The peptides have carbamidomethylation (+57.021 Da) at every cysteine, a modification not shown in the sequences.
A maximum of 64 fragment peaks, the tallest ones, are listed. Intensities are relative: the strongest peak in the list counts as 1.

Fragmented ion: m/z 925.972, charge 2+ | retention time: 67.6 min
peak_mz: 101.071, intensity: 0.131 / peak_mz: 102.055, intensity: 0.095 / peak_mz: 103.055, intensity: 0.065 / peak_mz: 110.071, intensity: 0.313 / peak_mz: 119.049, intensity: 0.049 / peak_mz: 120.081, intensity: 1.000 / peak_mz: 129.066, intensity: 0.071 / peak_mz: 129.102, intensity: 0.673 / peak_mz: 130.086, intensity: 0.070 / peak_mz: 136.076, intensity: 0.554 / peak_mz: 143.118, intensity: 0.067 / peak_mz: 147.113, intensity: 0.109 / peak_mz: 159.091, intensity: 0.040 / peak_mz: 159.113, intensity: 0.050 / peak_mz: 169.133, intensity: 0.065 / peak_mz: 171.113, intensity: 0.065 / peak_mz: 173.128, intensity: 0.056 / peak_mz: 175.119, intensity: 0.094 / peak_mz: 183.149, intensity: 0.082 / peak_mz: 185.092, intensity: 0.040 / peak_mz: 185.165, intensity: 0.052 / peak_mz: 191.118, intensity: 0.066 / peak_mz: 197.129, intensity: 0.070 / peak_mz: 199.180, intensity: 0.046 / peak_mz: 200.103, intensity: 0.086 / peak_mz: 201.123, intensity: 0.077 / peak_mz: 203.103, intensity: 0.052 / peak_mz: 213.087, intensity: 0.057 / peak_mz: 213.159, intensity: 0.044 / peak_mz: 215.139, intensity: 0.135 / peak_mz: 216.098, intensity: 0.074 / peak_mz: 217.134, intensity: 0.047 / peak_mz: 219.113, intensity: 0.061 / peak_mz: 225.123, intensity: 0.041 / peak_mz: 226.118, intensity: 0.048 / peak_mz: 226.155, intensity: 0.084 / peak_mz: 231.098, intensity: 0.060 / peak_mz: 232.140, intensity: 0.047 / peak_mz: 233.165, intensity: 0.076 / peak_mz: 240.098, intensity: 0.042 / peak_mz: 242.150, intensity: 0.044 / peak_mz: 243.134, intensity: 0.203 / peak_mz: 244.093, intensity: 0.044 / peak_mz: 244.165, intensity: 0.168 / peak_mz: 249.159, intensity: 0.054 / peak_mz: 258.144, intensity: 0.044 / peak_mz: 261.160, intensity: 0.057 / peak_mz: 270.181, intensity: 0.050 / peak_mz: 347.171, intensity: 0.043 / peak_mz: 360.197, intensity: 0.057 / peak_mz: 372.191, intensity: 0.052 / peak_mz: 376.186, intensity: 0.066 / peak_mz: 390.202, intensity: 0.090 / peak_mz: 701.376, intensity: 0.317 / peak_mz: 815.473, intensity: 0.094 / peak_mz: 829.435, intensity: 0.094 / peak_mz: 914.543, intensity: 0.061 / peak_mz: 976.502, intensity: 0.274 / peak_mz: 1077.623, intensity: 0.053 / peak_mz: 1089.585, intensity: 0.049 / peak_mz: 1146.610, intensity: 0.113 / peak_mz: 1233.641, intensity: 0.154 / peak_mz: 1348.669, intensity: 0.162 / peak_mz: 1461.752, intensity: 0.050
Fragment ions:
F immonium: 120.08
y6: 701.38
y8: 976.50
b2: 243.13
y12: 1348.67
y11: 1233.64
a2: 215.14
Q immonium: 101.07
y10: 1146.61
a1: 102.06
y1: 175.12
y7: 829.44
b3: 390.20
internal LF-CO: 233.17
internal GI-CO: 143.12
internal FLD: 376.19
internal GI: 171.11
internal LF: 261.16
y3: 360.20
b3-H2O: 372.19
y13: 1461.75
y9: 1089.59
internal QP: 226.12
y2: 232.14
internal LQ: 242.15
internal SGI: 258.14
b2-H2O: 225.12
Peptide call: ELFLDSGIFQPMLQGR
How sure: 0.99
Chemical formula: C84H131N21O24S
Explained intensity: 49%
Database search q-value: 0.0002
Observed mass: 1849.929 Da
Order taken from the database: E1-L2, P11-L13

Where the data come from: The proteins had been digested by trypsin. Instrument of acquisition: Q Exactive HF-X.